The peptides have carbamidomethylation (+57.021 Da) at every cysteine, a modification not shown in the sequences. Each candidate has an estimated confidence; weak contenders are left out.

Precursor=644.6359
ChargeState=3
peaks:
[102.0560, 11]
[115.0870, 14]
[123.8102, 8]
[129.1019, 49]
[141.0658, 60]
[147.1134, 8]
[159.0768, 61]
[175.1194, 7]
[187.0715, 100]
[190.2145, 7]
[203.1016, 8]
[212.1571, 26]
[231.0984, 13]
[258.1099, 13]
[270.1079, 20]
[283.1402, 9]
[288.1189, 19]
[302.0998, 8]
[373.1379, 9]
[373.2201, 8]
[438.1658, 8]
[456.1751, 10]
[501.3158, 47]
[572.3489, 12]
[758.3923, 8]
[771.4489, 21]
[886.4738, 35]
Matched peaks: {"102.0560": "immonium E", "129.1019": "y1-H2O", "147.1134": "y1", "159.0768": "a2", "187.0715": "b2", "203.1016": "int. TE-CO", "231.0984": "int. TE", "258.1099": "b3", "270.1079": "int. ADT-H2O", "288.1189": "int. ADT", "302.0998": "int. DAD", "373.1379": "b4", "456.1751": "b5-H2O", "501.3158": "y4", "572.3489": "y5", "771.4489": "y8", "886.4738": "y9"}
Proposed peptide: ADADTEGTEGVDGAAAPTRK, 90%
PTMs: none | Elemental formula: C77H126N24O34 | Calculated monoisotopic mass: 1930.8868 Da | Share of listed intensity explained: 74% | Protein match: NYN domain-containing protein (H16_A3546, Q0K5W6) | Residues: 150-169 | Protein's organism: Cupriavidus necator | Measured neutral mass: 1930.886 Da | Stretches of unproven order: A1-D2, T5-V11, G13-A15, P17-R19

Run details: Origin (species): Cupriavidus necator H16. Sample details: strain: Re2058/pCB113 (derived from H16); material: promoter pull-down eluate from crude protein extract; medium: mineral salts medium with canola oil and urea; treatment: promoter DNA pull-down. Peptides were produced with trypsin as the protease. Data acquired on Q Exactive HF. Charge deconvolution was applied to those fragments whose charge was readable.